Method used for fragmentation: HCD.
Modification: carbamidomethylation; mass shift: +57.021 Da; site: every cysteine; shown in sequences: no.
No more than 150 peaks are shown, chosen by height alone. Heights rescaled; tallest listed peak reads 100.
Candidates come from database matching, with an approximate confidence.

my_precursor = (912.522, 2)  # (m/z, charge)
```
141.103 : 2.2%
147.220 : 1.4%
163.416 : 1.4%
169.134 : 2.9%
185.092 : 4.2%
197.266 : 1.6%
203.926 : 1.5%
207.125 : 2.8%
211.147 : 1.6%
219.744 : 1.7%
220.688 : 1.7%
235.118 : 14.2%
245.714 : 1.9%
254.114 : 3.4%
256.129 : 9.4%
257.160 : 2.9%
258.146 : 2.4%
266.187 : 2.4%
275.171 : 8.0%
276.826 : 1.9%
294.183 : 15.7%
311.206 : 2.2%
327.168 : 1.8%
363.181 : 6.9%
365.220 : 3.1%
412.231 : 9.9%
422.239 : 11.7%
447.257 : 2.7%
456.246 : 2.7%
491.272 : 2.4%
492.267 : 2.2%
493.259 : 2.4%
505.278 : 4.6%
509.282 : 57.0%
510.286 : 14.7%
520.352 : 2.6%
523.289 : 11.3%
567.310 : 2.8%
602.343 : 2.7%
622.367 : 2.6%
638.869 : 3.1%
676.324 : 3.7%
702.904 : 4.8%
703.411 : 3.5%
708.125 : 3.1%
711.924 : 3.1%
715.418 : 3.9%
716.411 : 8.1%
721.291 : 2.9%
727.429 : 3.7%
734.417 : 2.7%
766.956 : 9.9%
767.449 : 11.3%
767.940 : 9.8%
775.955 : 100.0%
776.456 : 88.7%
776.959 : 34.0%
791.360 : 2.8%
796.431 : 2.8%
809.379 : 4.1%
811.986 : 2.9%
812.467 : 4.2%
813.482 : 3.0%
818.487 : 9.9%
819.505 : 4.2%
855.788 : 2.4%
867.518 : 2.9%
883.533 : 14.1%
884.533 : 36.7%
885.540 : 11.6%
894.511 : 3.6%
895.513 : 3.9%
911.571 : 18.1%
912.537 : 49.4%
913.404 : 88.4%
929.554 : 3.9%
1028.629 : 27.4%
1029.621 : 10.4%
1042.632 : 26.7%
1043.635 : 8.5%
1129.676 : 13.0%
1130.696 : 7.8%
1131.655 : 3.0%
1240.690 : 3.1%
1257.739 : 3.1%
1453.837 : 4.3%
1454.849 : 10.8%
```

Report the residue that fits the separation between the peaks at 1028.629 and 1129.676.
Measured gap 101.047 versus residue mass 101.048: a match to threonine (T).

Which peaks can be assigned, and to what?
275.171	y2 +QK
412.231	y3 +H
509.282	y4 +P
622.367	y5 +I
818.487	y7 +PV
1028.629	y9 +PL
1129.676	y10 +T
1257.739	y11 +Q
1453.837	y13 +PV
727.429	y13++
775.955	y14++ +P
567.310	b6
796.431	b8 +QT
257.160	y2-H2O
258.146	y2-NH3
491.272	y4-H2O
1240.690	y11-NH3
766.956	y14-H2O++
767.449	y14-NH3++
185.092	b2-H2O
256.129	b3-H2O
207.125	int PH-CO
235.118	int PH
294.183	int PPV
327.168	int QTP
365.220	int APPV
422.239	int PPVQ
520.352	int PLPVI
523.289	int PPVQT
510.286	y4 M+1
776.456	y14++ M+1
776.959	y14++ M+2

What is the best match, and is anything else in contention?
TTAPPVQTPLPVIPHQK
Confidence in the match: 0.99

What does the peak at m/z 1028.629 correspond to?
The annotation at m/z 1028.629 is y9, which stands for the last 9 residues (PLPVIPHQK), charge 1+.

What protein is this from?
LIM domain-binding protein 3 (LDB3, O75112), residues 91 to 107.

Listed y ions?
y2, y3, y4, y5, y7, y9, y10, y11, y13 and y14.